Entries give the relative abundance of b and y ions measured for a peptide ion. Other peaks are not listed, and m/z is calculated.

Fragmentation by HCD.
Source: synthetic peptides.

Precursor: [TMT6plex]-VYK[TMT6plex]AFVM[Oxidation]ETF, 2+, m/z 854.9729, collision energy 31
166.086 : 70 <y1>, 267.134 : 100 <y2>, 329.239 : 240 <b1>, 396.177 : 10 <y3>
492.302 : 90 <b2>, 534.336 : 699 <b5^2+>, 543.212 : 30 <y4>, 583.871 : 999 <b6^2+>
657.388 : 340 <b7^2+>, 721.910 : 669 <b8^2+>, 772.433 : 539 <b9^2+>, 849.560 : 150 <b3>
920.597 : 150 <b4>, 1067.665 : 220 <b5>, 1166.734 : 220 <b6>, 1217.644 : 40 <y8>
1313.769 : 30 <b7>, 1380.707 : 90 <y9>, 1442.812 : 10 <b8>

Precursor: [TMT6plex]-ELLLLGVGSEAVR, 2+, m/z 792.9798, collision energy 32
175.119 : 579 <y1>, 274.187 : 40 <y2>, 345.224 : 370 <y3>, 359.213 : 869 <b1>
472.297 : 769 <b2>, 474.267 : 30 <y4>, 561.299 : 60 <y5>, 585.381 : 999 <b3>
618.321 : 260 <y6>, 698.465 : 979 <b4>, 717.389 : 150 <y7>, 774.410 : 949 <y8>
811.549 : 689 <b5>, 868.570 : 420 <b6>, 887.495 : 709 <y9>, 967.639 : 300 <b7>
1000.579 : 669 <y10>, 1024.660 : 120 <b8>, 1111.692 : 40 <b9>, 1113.663 : 470 <y11>
1226.747 : 440 <y12>, 1240.735 : 130 <b10>, 1311.772 : 130 <b11>, 1410.841 : 140 <b12>

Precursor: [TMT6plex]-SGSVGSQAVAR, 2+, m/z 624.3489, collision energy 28
175.119 : 999 <y1>, 246.156 : 349 <y2>, 317.202 : 481 <b1>, 374.224 : 108 <b2>
416.262 : 120 <y4>, 461.256 : 193 <b3>, 560.324 : 277 <b4>, 617.346 : 241 <b5>
688.374 : 289 <y7>, 787.442 : 217 <y8>, 832.436 : 217 <b7>, 874.474 : 72 <y9>
903.473 : 409 <b8>, 931.496 : 325 <y10>, 1002.542 : 409 <b9>, 1073.579 : 409 <b10>

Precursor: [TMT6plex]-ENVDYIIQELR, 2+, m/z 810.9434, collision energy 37
175.119 : 559 <y1>, 288.203 : 719 <y2>, 359.213 : 380 <b1>, 417.246 : 70 <y3>
473.256 : 320 <b2>, 545.304 : 110 <y4>, 572.324 : 160 <b3>, 658.388 : 110 <y5>
687.351 : 999 <b4>, 771.472 : 100 <y6>, 850.414 : 779 <b5>, 934.536 : 819 <y7>
963.498 : 679 <b6>, 1049.563 : 220 <y8>, 1076.583 : 270 <b7>, 1148.631 : 100 <y9>
1204.641 : 100 <b8>, 1262.674 : 260 <y10>, 1333.684 : 140 <b9>, 1446.768 : 90 <b10>

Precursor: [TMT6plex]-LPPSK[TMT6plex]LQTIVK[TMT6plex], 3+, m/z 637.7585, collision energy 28
343.254 : 692 <b1>, 611.900 : 77 <b7^2+>, 785.011 : 999 <y10^2+>

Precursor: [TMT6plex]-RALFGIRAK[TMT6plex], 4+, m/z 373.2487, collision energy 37
193.639 : 380 <b1^2+>, 224.160 : 20 <y2^2+>, 229.158 : 240 <b2^2+>, 285.700 : 140 <b3^2+>
302.211 : 60 <y3^2+>, 307.534 : 10 <y6^3+>, 348.561 : 140 <b7^3+>, 358.753 : 100 <y4^2+>
359.234 : 190 <b4^2+>, 372.240 : 20 <b8^3+>, 376.276 : 669 <y1>, 386.271 : 50 <b1>
387.263 : 969 <y5^2+>, 387.745 : 999 <b5^2+>, 444.287 : 230 <b6^2+>, 447.313 : 769 <y2>
457.308 : 130 <b2>, 460.798 : 869 <y6^2+>, 517.340 : 190 <y7^2+>, 522.337 : 50 <b7^2+>
552.858 : 150 <y8^2+>, 557.856 : 50 <b8^2+>, 570.393 : 20 <b3>, 774.482 : 120 <b5>
887.566 : 20 <b6>

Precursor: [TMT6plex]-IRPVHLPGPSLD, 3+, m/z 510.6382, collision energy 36
134.045 : 80 <y1>, 247.129 : 110 <y2>, 416.771 : 310 <b5^2+>, 431.214 : 20 <y4>
473.313 : 559 <b6^2+>, 499.355 : 10 <b2>, 521.840 : 110 <b7^2+>, 550.351 : 999 <b8^2+>
585.288 : 20 <y6>, 598.877 : 40 <b9^2+>, 642.393 : 240 <b10^2+>, 695.477 : 20 <b4>
832.535 : 80 <b5>, 945.620 : 200 <b6>

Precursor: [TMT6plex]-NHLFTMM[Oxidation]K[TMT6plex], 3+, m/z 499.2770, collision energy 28
241.140 : 280 <b2^2+>, 262.159 : 60 <y2^2+>, 297.682 : 779 <b3^2+>, 327.679 : 190 <y3^2+>
344.213 : 60 <b1>, 371.216 : 430 <b4^2+>, 376.276 : 310 <y1>, 378.203 : 100 <y4^2+>
421.740 : 370 <b5^2+>, 451.737 : 70 <y5^2+>, 481.272 : 999 <b2>, 487.260 : 80 <b6^2+>
508.280 : 10 <y6^2+>, 523.311 : 430 <y2>, 560.778 : 30 <b7^2+>, 594.356 : 300 <b3>
654.352 : 210 <y3>, 741.424 : 90 <b4>, 755.399 : 220 <y4>, 842.472 : 30 <b5>
902.468 : 70 <y5>

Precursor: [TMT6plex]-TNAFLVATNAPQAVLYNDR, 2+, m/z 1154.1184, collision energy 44
175.119 : 809 <y1>, 290.146 : 70 <y2>, 331.218 : 340 <b1>, 404.189 : 40 <y3>
445.261 : 699 <b2>, 516.298 : 879 <b3>, 567.252 : 100 <y4>, 663.366 : 999 <b4>
680.336 : 100 <y5>, 776.450 : 659 <b5>, 779.405 : 70 <y6>, 850.442 : 80 <y7>
875.519 : 330 <b6>, 946.556 : 140 <b7>, 1047.604 : 50 <b8>, 1075.553 : 160 <y9>
1146.590 : 70 <y10>, 1161.646 : 50 <b9>, 1232.684 : 50 <b10>, 1260.633 : 50 <y11>
1361.681 : 50 <y12>, 1432.718 : 90 <y13>, 1531.786 : 40 <y14>, 1644.870 : 20 <y15>